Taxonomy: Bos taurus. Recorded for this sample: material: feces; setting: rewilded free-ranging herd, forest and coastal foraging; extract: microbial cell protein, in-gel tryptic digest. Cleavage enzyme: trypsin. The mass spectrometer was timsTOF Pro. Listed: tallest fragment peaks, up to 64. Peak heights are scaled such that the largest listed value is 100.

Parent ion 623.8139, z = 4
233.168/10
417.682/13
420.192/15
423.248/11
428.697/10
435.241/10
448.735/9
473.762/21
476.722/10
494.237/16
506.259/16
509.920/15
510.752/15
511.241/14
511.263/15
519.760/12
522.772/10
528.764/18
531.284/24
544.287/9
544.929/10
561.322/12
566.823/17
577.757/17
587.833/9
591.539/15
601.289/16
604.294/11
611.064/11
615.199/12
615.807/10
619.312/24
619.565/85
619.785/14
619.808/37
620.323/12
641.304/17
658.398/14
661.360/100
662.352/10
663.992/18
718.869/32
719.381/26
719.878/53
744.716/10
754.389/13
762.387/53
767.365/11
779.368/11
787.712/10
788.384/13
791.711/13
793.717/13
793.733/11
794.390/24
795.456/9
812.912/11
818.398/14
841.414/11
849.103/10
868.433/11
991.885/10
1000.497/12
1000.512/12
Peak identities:
  423.248 y7^2+
  473.762 y8^2+
  476.722 b8-NH3^2+
  494.237 b4
  519.760 b9-H2O^2+
  522.772 y9-NH3^2+
  528.764 b9^2+
  531.284 y9^2+
  577.757 b10-NH3^2+
  587.833 y10^2+
  604.294 y5
  619.312 p-H2O^4+
  619.565 p-NH3^4+
  641.304 b5
  661.360 y11^2+
  718.869 y12^2+
  754.389 b6
  762.387 y13^2+
  793.717 y20^3+
  812.912 y14^2+
  868.433 b7
Suggested sequence: LNEHFLNTSDFLDTIKSNLDR (99%)
Molecular formula: C109H170N30O37
Theoretical neutral mass: 2491.2343 Da
Share of listed intensity explained: 46%
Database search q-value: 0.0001
Source protein: Isocitrate dehydrogenase [NADP], mitochondrial (IDH2, Q04467)
Protein positions: 427-447
Taxon: Bos taurus
Stretches of unproven order: N2-H4, I15-K16, S17-R21